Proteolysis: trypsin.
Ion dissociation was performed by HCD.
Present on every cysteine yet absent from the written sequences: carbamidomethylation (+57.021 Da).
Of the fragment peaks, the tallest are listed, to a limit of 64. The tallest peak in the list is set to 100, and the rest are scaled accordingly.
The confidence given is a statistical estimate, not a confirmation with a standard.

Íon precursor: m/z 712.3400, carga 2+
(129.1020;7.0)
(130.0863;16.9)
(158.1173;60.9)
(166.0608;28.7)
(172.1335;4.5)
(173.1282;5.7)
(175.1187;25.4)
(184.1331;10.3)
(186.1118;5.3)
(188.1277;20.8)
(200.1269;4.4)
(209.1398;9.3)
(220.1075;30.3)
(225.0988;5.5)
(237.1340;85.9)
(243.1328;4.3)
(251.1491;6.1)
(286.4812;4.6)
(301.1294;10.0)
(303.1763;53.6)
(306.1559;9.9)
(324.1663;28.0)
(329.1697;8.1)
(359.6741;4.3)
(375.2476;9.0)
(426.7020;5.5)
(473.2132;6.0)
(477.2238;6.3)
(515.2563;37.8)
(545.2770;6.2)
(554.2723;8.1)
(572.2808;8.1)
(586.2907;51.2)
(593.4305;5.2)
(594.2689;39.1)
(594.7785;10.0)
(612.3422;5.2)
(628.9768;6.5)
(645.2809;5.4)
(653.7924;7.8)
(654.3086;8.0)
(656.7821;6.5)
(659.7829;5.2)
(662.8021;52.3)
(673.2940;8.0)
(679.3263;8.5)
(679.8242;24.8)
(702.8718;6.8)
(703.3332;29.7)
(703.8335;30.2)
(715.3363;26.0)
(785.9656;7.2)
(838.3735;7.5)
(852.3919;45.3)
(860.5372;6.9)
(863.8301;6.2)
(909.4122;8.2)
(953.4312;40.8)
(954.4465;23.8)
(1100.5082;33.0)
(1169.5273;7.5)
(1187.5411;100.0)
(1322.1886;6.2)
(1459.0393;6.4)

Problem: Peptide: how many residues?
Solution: Its length is 12 residues.

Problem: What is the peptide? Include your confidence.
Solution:
1. VHSFTHEAPN(+0.98)QR (fairly high)
2. VHSFTHEAPNQ(+0.98)R (very low)
Positional isomers that this scan does not fully resolve.

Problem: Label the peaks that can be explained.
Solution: 175.12 = y(1), 209.14 = a(2), 225.10 = int(HS), 237.13 = b(2), 303.18 = y(2), 306.16 = b(3)-H2O, 324.17 = b(3), 426.70 = y(7)(2+), 473.21 = int(HSFT), 477.22 = y(8)(2+), 515.26 = y(4), 554.27 = b(5)-H2O, 572.28 = b(5), 586.29 = y(5), 594.27 = y(10)(2+), 653.79 = y(11)-H2O(2+), 662.80 = y(11)(2+), 703.33 = precursor-H2O(2+), 703.83 = precursor-H2O(2+) iso1, 715.34 = y(6), 838.37 = b(7), 852.39 = y(7), 909.41 = b(8), 953.43 = y(8), 1100.51 = y(9), 1169.53 = y(10)-H2O, 1187.54 = y(10)

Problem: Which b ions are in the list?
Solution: b2, b3, b5, b7 and b8.